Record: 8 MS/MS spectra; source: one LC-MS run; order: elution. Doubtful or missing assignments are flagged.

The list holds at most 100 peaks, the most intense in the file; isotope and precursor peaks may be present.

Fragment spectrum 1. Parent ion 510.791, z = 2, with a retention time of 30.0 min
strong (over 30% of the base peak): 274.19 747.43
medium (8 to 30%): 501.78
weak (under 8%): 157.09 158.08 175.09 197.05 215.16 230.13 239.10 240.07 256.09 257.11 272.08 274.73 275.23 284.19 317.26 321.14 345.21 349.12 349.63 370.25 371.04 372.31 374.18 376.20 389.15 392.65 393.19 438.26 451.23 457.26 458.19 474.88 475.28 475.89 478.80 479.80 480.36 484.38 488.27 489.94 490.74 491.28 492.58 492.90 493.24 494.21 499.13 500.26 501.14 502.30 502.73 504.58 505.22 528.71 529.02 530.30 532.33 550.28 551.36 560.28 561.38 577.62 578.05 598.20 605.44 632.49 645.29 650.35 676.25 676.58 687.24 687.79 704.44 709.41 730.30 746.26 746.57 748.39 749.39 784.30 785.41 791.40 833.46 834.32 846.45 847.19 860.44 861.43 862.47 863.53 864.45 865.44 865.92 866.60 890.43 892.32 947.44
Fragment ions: y1 175.09, y2-17 257.11, y2 274.19, y5-18 499.13, precursor-18^2 501.78, b5 747.43, b5+i 748.39, b6 846.45
Sequence: [+304.2071]-AQGADVR 98%
Calculated monoisotopic mass: 1019.5684 Da | Cleavages seen: 2 of 6 | Residues whose order the peaks leave open: A1-D5

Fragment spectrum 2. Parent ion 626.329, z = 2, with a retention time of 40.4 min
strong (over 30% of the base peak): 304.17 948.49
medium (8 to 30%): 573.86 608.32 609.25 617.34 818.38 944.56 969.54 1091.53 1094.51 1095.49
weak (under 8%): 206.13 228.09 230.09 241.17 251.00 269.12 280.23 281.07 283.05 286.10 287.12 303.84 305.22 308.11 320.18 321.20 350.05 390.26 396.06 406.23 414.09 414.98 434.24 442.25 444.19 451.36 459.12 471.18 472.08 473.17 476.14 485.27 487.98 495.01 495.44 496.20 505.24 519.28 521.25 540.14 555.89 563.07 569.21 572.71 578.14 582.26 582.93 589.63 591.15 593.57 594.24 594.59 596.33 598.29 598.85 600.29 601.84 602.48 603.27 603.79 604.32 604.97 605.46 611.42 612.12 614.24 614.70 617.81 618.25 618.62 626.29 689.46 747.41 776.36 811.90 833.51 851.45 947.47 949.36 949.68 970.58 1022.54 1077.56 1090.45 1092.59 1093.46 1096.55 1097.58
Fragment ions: y2 304.17, b1 434.24, b2 505.24, precursor-18^2 617.34, b4 689.46, b5 776.36, y8 818.38, b7 948.49, b7+i 949.36, b8 1077.56
Sequence: [+304.2071]-EALASGDER 99%
Calculated monoisotopic mass: 1250.6427 Da | Cleavages seen: 6 of 8 | Residues whose order the peaks leave open: L3-A4, G6-D7

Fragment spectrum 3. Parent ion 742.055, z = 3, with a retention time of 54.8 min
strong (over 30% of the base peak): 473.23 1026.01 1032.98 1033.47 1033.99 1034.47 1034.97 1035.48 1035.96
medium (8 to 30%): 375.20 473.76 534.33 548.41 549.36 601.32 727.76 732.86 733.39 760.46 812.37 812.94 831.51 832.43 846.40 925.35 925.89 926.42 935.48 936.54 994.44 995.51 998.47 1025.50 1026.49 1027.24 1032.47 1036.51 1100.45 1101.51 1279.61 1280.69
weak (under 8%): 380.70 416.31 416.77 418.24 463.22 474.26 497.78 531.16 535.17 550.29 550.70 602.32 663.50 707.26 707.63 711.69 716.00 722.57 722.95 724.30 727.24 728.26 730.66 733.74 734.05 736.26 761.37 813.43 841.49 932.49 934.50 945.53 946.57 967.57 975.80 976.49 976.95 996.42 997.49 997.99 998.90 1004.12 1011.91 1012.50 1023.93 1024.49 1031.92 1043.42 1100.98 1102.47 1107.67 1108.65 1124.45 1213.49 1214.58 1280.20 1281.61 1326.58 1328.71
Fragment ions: y3 375.20, b2 463.22, y8^2 473.23, b3 534.33, b3+i 535.17, y5 601.32, y5+i 602.32, y13^2 732.86, b5 760.46, b5+i 761.37, b13^2 812.37, b6 831.51, b6+i 832.43, y15^2 846.40, b15^2 925.89, y8 945.53, y8+i 946.57, b7 994.44, b17^2 1026.01, b8 1107.67, b10 1279.61
Sequence: [+304.2071]-GTAPEAYIGDSTRPETVR 99%
Calculated monoisotopic mass: 2223.1456 Da | Cleavages seen: 10 of 17 | Residues whose order the peaks leave open: G1-T2, P4-E5, G9-D10, S11-R13, P14-E15, T16-V17

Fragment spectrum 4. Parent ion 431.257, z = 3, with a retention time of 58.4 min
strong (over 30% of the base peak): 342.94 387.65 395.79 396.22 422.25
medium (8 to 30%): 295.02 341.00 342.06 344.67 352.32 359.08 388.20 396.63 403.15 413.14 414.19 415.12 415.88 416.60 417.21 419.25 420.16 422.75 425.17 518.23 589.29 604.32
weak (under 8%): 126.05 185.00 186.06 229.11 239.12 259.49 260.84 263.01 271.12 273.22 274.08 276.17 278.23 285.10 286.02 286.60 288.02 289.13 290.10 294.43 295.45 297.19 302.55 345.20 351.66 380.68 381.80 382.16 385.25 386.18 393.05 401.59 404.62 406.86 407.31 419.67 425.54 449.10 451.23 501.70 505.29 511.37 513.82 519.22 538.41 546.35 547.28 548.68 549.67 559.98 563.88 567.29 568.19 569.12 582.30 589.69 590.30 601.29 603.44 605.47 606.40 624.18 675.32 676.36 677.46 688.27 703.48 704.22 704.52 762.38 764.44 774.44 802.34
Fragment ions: y2 290.10, y5^2 295.02, y6^2 344.67, b4^2 352.32, b5^2 387.65, y3 419.25, b2 505.29, y4 518.23, y4+i 519.22, y5 589.29, b3 604.32, b3+i 605.47, y6 688.27, b4 703.48, b5 774.44
Sequence: [+304.2071]-TVVVAVEDR 90%
Calculated monoisotopic mass: 1290.7468 Da | Cleavages seen: 6 of 8 | Residues whose order the peaks leave open: T1-V2, D8-R9

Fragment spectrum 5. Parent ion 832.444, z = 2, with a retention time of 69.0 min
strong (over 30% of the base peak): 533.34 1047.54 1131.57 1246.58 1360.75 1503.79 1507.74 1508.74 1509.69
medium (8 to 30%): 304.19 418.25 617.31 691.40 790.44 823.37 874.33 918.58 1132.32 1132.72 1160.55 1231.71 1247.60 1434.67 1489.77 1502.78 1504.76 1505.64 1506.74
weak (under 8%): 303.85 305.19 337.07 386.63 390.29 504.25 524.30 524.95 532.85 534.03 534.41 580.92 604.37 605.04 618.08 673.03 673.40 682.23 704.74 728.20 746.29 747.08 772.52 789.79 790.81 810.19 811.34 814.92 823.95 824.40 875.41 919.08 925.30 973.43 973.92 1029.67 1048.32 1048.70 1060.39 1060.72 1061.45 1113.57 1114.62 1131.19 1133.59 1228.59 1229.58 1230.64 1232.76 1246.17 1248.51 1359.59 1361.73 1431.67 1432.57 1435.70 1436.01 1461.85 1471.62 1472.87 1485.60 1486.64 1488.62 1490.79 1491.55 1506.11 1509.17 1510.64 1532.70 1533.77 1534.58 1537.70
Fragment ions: y2 304.19, a1 390.29, b1 418.25, y4 504.25, b2 533.34, b3 604.37, y5 617.31, b4-18 673.40, b4 691.40, y6 746.29, b5-18 772.52, b5 790.44, precursor-18^2 823.37, y7 874.33, y7+i 875.41, b6 918.58, y8 973.43, b7 1047.54, y9 1060.39, y10 1131.57, b8 1160.55, y11-17 1229.58, b9 1231.71, b9+i 1232.76, y11 1246.58, y11+i 1247.60, b10 1360.75, b10+i 1361.73, b11 1489.77, b11+i 1490.79
Sequence: [+304.2071]-IDASVQELAEER 99%
Calculated monoisotopic mass: 1662.8749 Da | Cleavages seen: 11 of 11 | Residues whose order the peaks leave open: none

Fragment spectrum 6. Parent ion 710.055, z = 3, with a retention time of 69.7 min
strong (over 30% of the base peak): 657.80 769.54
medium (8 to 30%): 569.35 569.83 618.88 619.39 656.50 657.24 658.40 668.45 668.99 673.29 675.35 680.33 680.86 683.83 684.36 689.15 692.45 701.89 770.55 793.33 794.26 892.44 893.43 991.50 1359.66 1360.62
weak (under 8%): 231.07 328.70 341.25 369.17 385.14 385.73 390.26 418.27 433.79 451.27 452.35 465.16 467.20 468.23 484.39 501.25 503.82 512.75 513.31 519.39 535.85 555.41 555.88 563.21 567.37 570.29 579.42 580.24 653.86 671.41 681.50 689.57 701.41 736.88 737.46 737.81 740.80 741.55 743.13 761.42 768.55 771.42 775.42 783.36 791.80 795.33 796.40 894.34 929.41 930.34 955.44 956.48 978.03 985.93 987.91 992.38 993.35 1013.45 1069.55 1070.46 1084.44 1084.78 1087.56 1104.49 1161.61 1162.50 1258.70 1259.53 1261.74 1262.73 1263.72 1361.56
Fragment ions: b2 519.39, b8^2 569.83, b9^2 618.88, b3 656.50, b10^2 668.45, y12^2 680.33, y13^2 736.88, b4 769.54, b4+i 770.55, y6 793.33, y6+i 794.26, y7 892.44, y8 991.50, y8+i 992.38, y9 1104.49, y10 1161.61, y10+i 1162.50, y11 1262.73, y11+i 1263.72, y12 1359.66
Sequence: [+304.2071]-LTHLPTGIVVSC[+57.0215]QNER 65%; else [+304.2071]-ITHIPTGIVVSC[+57.0215]QNER 30%

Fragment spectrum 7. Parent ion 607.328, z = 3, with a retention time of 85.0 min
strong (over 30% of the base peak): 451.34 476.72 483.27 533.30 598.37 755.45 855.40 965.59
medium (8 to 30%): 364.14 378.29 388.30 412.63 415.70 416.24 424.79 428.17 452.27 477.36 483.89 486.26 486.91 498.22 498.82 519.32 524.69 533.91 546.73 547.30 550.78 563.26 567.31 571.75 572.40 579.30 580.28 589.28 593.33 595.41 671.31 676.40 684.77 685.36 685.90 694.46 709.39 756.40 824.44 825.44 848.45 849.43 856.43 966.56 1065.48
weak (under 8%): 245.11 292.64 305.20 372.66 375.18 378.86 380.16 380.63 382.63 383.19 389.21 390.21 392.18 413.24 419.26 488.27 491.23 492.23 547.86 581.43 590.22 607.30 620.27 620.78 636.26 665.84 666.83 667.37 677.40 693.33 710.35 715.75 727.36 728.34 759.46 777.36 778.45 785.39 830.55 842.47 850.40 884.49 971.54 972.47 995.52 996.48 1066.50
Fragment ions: y3 375.18, y7^2 378.29, b5^2 476.72, y9^2 483.27, y4 488.27, b6^2 533.30, y10^2 547.30, b2 567.31, y12^2 684.77, b3-18 709.39, b3-18+i 710.35, b3 727.36, b3+i 728.34, y7 755.45, y7+i 756.40, b4 855.40, b4+i 856.43, y9 965.59, y9+i 966.56, b6 1065.48, b6+i 1066.50
Sequence: [+304.2071]-FDC[+57.0215]QPLPGLLAER 99%
Calculated monoisotopic mass: 1818.9623 Da | Cleavages seen: 8 of 12 | Residues whose order the peaks leave open: P7-L9, A11-R13

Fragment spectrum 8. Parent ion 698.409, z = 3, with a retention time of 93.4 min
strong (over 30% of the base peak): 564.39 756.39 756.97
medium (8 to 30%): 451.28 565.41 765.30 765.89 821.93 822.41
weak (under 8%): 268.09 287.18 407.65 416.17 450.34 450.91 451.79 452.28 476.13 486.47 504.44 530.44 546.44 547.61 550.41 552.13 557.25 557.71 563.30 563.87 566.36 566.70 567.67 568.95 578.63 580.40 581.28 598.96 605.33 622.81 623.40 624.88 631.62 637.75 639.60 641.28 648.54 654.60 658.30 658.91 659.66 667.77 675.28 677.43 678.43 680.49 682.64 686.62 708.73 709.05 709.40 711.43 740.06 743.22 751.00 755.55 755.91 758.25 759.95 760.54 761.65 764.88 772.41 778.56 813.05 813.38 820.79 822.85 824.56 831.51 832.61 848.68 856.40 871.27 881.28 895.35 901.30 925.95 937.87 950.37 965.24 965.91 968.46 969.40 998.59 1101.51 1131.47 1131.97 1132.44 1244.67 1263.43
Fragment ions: y1 451.28, b7-18^2 557.25, y2 564.39, y2+i 565.41, b8^2 622.81, b9^2 658.30, y3 677.43, y3+i 678.43, b10^2 708.73, b11-18^2 756.39, y11^2 756.97, b11^2 765.30, b12^2 821.93, b7 1131.47
Sequence: [+304.2071]-LYGDQSYIATILK[+304.2071] 99%
Calculated monoisotopic mass: 2092.2065 Da | Cleavages seen: 7 of 12 | Residues whose order the peaks leave open: L1-Y2, G3-Y7

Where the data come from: The analysed material came from Streptomyces formicae. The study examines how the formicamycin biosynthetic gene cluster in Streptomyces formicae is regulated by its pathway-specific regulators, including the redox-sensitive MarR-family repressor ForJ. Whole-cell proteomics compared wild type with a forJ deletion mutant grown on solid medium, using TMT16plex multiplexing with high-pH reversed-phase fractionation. Recorded for this sample: material: whole-cell biomass; medium: SFM agar; time: 5 days growth. Cleaved with trypsin. Spectra were acquired by CID fragmentation; the instrument was Orbitrap Eclipse. Low-resolution MS/MS; allow 0.5 m/z on fragment masses.